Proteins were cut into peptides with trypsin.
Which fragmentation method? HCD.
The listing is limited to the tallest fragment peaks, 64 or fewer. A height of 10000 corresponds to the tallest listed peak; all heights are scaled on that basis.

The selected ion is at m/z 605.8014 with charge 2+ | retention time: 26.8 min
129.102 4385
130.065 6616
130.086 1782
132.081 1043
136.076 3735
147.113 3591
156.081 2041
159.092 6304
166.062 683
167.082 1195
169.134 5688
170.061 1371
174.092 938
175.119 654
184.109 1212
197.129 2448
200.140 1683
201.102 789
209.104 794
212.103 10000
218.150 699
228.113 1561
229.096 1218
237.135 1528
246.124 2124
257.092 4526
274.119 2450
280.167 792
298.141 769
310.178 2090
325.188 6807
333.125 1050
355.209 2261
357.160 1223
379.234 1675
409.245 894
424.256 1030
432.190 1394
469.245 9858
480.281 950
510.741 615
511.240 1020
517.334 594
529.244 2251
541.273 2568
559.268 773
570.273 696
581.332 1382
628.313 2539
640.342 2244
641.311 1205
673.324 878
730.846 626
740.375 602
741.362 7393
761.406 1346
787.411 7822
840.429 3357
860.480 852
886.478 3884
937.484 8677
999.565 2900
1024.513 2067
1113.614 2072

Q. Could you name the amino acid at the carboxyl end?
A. Residue: lysine (K).

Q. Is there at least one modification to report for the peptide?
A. Yes, the peptide is modified: carbamidomethylation on C5.

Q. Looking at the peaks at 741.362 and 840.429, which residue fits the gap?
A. A gap of 99.067 fits valine (V), residue mass 99.068.

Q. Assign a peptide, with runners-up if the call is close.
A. WSPVC(+57.02)TAVYK
Certainty: confident
Not ruled out: nothing close

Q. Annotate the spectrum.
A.
- y8^2, 469.25
- y8, 937.48
- y6, 741.36
- W immonium, 159.09
- y1-H2O, 129.10
- Y immonium, 136.08
- y1, 147.11
- y7, 840.43
- int(PVC(+57.02)TAV), 628.31
- b2, 274.12
- int(PVC(+57.02)TA), 529.24
- a2, 246.12
- y2, 310.18
- y9, 1024.51
- y1-NH3, 130.09
- int(VC(+57.02)TA), 432.19
- y5, 581.33
- int(PVC(+57.02)), 357.16
- int(C(+57.02)TA), 333.13
- y4, 480.28
- y3, 409.25